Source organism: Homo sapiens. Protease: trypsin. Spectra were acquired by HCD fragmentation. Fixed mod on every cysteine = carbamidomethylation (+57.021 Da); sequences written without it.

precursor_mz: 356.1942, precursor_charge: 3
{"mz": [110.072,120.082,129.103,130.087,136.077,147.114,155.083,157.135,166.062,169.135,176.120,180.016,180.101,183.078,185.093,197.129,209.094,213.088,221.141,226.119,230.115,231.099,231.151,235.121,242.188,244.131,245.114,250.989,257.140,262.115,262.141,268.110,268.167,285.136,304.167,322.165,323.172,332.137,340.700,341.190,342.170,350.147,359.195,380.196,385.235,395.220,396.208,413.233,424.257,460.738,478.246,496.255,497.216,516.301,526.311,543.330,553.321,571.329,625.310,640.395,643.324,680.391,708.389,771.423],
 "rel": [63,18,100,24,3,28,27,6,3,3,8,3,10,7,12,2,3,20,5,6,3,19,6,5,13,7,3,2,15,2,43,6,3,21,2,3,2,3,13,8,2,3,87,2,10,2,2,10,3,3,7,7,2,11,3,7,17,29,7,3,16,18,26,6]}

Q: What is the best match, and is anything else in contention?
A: [-17.0265]-QALKFHPDK [almost certain]

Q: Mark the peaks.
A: 147.114 y1, 262.141 y2, 359.195 y3, 180.101 y3^2, 496.255 y4, 643.324 y5, 322.165 y5^2, 771.423 y6, 183.078 b2, 424.257 b4, 571.329 b5, 708.389 b6, 460.738 b8^2, 129.103 y1-H2O, 130.087 y1-NH3, 244.131 y2-H2O, 245.114 y2-NH3, 342.170 y3-NH3, 478.246 y4-H2O, 625.310 y5-H2O, 553.321 b5-H2O, 155.083 a2, 268.167 a3, 543.330 a5, 680.391 a6, 185.093 int PD-CO, 213.088 int PD, 235.121 int HP, 242.188 int LK, 257.140 int FH-CO, 285.136 int FH, 350.147 int HPD, 413.233 int KFH, 497.216 int FHPD, 110.072 imm(H), 120.082 imm(F)

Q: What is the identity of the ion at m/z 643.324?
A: The ion at m/z 643.324 is y5, corresponding to the last 5 residues (FHPDK), charge 1+.

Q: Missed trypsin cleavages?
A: 1 missed, following K4.

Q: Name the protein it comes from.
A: DnaJ homolog subfamily B member 4 (DNAJB4, Q9UDY4), residues 27 to 35.

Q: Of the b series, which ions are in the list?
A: b2, b4, b5, b6 and b8.